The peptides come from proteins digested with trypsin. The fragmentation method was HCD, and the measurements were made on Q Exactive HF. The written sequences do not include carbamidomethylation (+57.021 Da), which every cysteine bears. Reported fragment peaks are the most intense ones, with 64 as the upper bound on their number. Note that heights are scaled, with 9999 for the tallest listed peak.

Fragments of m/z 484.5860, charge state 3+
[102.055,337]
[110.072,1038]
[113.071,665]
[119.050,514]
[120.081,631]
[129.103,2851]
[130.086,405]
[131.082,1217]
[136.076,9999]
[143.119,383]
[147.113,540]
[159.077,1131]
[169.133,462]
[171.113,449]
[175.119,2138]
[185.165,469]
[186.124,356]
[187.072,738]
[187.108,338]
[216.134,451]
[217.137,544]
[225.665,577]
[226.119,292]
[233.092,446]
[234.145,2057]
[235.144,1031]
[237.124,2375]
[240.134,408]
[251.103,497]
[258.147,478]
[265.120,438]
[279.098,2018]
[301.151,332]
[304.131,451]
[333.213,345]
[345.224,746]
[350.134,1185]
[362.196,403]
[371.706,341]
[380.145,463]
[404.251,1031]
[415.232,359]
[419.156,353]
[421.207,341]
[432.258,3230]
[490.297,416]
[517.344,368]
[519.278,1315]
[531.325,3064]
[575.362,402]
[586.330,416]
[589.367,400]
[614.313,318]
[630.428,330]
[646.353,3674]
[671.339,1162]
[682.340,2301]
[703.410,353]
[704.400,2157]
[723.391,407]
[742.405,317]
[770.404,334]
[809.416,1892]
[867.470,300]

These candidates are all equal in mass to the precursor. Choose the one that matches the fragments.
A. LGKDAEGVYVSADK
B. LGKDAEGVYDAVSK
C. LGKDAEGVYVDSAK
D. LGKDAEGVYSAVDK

B, peptide LGKDAEGVYDAVSK.

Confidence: secure
Explained peaks:
102.055 → immonium E
129.103 → y1-H2O
130.086 → y1-NH3
136.076 → immonium Y
143.119 → a2
147.113 → y1
171.113 → b2
216.134 → y2-H2O
234.145 → y2
240.134 → internal-AVS-H2O
258.147 → internal-AVS
301.151 → internal-GKD
333.213 → y3
350.134 → internal-YDA
404.251 → y4
519.278 → y5
614.313 → b6
671.339 → b7
682.340 → y6
742.405 → a8
770.404 → b8
Likely interfering peptide: GTYDVSGLR [z=2] - b2 159.077, y1 175.119, y3 345.224, y4 432.258, y5 531.325, y6 646.353, y7 809.416